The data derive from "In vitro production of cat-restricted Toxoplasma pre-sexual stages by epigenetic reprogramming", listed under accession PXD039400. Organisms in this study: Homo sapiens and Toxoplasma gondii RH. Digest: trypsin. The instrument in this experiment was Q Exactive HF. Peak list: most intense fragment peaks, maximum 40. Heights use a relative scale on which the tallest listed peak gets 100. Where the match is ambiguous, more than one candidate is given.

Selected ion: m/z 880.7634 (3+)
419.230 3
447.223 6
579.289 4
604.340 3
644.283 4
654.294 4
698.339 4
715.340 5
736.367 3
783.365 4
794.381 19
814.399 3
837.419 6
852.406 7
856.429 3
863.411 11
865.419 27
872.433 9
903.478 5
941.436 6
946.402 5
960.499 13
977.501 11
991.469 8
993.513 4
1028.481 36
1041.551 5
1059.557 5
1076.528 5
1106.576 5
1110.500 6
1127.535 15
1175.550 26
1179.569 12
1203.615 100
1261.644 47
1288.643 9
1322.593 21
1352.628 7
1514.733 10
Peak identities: 579.29 is y(5); 794.38 is y(7) +SQ; 865.42 is y(8) +A; 1028.48 is y(9) +Y; 1175.55 is y(10) +F; 1288.64 is y(11) +L; 1076.53 is y(19)^2+; 1127.54 is b(12)
Top candidate: VSASSGTAEHLSPQLFYASQAFDAR [0.90]
Mods: none
Elemental formula: C116H174N32O39
Matched intensity: 29%
Cleavages seen: 8 of 24
Observed mass: 2639.268 Da
Residues the ladder does not order: V1-G6, T7-S12, P13-Q14, S19-Q20, A21-R25